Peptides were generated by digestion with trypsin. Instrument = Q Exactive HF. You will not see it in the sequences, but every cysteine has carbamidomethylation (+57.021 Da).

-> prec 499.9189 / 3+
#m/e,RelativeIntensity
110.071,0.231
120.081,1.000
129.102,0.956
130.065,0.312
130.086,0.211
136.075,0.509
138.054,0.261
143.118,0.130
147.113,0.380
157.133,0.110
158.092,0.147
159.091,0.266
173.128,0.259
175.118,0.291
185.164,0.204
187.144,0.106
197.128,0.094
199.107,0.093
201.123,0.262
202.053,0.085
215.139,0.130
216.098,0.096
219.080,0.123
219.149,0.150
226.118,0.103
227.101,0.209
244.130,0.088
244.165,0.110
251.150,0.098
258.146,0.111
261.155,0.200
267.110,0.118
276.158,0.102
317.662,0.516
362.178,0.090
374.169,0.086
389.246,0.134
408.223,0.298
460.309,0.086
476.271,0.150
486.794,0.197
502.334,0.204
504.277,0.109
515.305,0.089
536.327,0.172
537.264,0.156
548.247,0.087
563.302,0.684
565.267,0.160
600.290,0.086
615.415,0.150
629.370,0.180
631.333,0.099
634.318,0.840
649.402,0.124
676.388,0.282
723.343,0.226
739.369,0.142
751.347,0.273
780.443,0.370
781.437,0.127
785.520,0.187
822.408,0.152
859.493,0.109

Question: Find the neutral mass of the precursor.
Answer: 1496.735 Da, i.e. (m/z − 1.00728) × 3.

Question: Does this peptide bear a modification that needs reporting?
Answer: No, none.

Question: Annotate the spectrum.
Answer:
ion	m/z
y1 +K	147.113
y2 +N	261.155
y3 +F	408.223
y4 +E	537.264
y5 +P	634.318
y5++	317.662
y9++	600.290
b5	565.267
b6 +W	751.347
y1-H2O	129.102
y1-NH3	130.086
y2-NH3	244.130
b5-NH3	548.247
a2	158.092
internal PEF	374.169
imm H	110.071
imm F	120.081
imm W	159.091

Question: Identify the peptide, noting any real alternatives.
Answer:
1. NAIHEWLPEFNK [very strong, 99%]

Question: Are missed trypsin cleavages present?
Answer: Zero.